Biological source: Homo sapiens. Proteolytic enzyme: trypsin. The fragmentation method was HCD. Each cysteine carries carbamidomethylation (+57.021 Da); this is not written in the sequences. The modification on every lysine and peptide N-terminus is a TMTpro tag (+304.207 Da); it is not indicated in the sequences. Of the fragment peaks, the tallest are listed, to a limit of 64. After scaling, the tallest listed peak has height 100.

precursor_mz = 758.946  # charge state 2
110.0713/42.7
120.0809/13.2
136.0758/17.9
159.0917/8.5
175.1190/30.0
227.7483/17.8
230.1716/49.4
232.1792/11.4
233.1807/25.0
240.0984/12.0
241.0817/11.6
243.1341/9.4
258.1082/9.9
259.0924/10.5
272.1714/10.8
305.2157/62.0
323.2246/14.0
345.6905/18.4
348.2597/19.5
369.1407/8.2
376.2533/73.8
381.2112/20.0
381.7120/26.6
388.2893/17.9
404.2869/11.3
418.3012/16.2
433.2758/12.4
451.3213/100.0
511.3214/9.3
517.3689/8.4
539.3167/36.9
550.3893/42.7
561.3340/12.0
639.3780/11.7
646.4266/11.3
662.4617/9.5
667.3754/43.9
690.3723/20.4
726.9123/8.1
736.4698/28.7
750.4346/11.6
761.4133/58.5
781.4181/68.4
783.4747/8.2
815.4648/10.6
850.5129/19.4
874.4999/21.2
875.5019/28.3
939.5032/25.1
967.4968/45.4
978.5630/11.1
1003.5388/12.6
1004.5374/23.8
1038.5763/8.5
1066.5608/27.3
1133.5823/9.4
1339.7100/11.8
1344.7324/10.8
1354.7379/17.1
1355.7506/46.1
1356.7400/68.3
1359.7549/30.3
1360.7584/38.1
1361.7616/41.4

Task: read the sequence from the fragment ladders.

Precursor record: m/z 758.946 | charge 2+ | neutral mass 1515.877 Da.

y-ion ladder, read starting at the C-terminus, from H2O plus a proton (19.018):
y1 451.3213: +432.3035 = K(+304.21)
y2 550.3893: +99.0680 = V
y3 736.4698: +186.0805 = W
y4 850.5129: +114.0431 = N
y5 978.5630: +128.0501 = Q
Beyond the last y ion, up to the whole peptide (MH+): 538.32 = maybe A + Y, or F + S, or H + P, after taking off the terminal +304.21; order not shown

b series, reading in from the N-terminus, initial value a proton (1.007):
b1 376.2533: +375.2460 = A with the terminal +304.21
b2 539.3167: +163.0634 = Y
b3 667.3754: +128.0587 = Q
b4 781.4181: +114.0427 = N
b5 967.4968: +186.0787 = W
b6 1066.5608: +99.0640 = V
Spacing between the final b ion and MH+ minus water: 432.31 = K(+304.21)

The matched sequence, AYQNWVK, has a theoretical mass of 1515.869 Da.

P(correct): 0.99
Peaks accounted for: 136.0758 Y immonium; 159.0917 W immonium; 305.2157 cleaved tag; 348.2597 a1; 376.2533 b1; 451.3213 y1; 511.3214 a2; 539.3167 b2; 550.3893 y2; 639.3780 a3; 667.3754 b3; 736.4698 y3; 750.4346 p-NH3 2+; 781.4181 b4; 850.5129 y4; 939.5032 a5; 967.4968 b5; 978.5630 y5; 1038.5763 a6; 1066.5608 b6